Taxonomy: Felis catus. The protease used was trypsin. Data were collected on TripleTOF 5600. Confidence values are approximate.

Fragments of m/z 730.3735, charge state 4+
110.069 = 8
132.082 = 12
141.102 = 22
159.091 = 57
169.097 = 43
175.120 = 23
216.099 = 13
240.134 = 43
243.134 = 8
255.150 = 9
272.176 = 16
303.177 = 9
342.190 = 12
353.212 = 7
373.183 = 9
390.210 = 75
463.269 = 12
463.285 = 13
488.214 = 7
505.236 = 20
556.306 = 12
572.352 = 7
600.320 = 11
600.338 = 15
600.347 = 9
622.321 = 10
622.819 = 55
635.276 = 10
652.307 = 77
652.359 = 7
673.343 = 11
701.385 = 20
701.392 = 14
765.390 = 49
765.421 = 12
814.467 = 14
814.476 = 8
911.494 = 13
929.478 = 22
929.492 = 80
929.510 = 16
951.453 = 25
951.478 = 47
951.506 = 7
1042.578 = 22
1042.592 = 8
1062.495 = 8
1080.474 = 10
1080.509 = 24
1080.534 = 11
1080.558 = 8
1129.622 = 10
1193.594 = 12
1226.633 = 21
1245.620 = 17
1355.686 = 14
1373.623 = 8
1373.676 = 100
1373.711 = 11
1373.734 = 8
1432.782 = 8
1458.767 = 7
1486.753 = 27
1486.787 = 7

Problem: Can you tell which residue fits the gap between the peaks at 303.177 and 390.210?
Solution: That is a gap of 87.033, so it matches serine (S) (residue mass 87.032).

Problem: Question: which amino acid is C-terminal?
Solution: It is arginine (R).

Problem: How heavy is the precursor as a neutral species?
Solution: Take the m/z, subtract 1.00728, multiply what remains by 4, and you get 2917.465 Da.

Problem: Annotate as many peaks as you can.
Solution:
mz,ion
1373.676,b10
929.492,b6
652.307,y5
390.210,y3
159.091,imm. W
622.819,b9++
765.390,y6
951.478,y7
169.097,PA internal
240.134,PAA internal
1486.753,b11
1080.509,y8
175.120,y1
1042.578,b7
141.102,PA-CO internal
1226.633,b9-H2O
505.236,y4
701.385,b4
600.338,b3
1355.686,b10-H2O
911.494,b6-H2O
463.285,b2
216.099,SQ internal
342.190,b4-H2O++
556.306,b8-H2O++
1193.594,y9
1129.622,b8
635.276,y5-NH3
303.177,y2
373.183,y3-NH3
1062.495,y8-H2O
814.476,b5
243.134,EL internal
110.069,imm. H
572.352,a3
1458.767,a11
488.214,y4-NH3

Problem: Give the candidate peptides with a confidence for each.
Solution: [iTRAQ8plex]-GTHTLDLSDELPAALEWIFDSQR (confidence 0.99)

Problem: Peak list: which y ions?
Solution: y1, y2, y3, y4, y5, y6, y7, y8 and y9.

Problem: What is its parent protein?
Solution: Galectin-3-binding protein (LGALS3BP, A0ABI7Y9R3), residues 129 to 151.